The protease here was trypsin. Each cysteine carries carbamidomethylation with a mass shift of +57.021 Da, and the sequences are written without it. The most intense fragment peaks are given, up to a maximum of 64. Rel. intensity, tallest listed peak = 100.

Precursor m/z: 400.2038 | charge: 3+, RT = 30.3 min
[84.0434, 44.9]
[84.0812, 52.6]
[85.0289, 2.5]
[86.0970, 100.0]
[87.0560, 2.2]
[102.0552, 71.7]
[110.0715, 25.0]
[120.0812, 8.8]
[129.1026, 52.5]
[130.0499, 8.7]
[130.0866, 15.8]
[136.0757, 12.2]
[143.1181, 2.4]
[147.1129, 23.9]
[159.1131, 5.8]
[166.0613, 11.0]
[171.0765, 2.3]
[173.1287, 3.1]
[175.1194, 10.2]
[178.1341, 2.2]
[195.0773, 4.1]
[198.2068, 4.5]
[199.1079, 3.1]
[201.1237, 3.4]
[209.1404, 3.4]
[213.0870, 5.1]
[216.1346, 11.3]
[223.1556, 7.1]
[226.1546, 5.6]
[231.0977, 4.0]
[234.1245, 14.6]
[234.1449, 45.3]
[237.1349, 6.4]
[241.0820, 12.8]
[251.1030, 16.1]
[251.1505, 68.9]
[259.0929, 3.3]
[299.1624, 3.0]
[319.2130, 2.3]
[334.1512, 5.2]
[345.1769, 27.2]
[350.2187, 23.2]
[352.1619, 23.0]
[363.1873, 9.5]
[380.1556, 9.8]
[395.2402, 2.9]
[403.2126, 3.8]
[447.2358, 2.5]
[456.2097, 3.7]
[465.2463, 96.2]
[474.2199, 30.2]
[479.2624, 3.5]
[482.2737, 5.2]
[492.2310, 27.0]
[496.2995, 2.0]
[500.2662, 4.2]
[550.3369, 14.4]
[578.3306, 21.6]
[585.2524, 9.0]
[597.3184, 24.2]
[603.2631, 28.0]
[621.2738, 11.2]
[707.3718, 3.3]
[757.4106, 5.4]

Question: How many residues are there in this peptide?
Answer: Length: 10 residues.

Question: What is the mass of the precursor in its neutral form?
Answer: 1197.590 Da; that is (m/z − 1.00728) times 3.

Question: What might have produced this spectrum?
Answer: LHVDIEEESK
Confidence: 99%

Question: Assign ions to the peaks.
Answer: 84.0434 is immonium E-H2O | 84.0812 is immonium K-NH3 | 86.0970 is immonium L/I | 102.0552 is immonium E | 110.0715 is immonium H | 129.1026 is y(1)-H2O | 130.0866 is y(1)-NH3 | 147.1129 is y(1) | 209.1404 is HV-CO internal | 216.1346 is y(2)-H2O | 223.1556 is a(2) | 231.0977 is EE-CO internal | 234.1449 is y(2) | 237.1349 is HV internal | 241.0820 is EE-H2O internal | 251.1505 is b(2) | 259.0929 is EE internal | 345.1769 is y(3)-H2O | 350.2187 is b(3) | 352.1619 is HVD internal | 363.1873 is y(3) | 447.2358 is b(4)-H2O | 465.2463 is b(4) | 474.2199 is y(4)-H2O | 492.2310 is y(4) | 550.3369 is a(5) | 578.3306 is b(5) | 603.2631 is y(5)-H2O | 621.2738 is y(5) | 707.3718 is b(6)

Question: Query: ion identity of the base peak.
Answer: The ion immonium L/I gives the peak at m/z 86.0970; it corresponds to the immonium ion of leucine or isoleucine.

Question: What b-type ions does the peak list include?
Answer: b2, b3, b4, b5 and b6.

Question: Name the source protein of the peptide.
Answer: TROVE domain-containing protein (A0A5K4F375), residues 2697 to 2706; number of other genes with the same peptide: 2.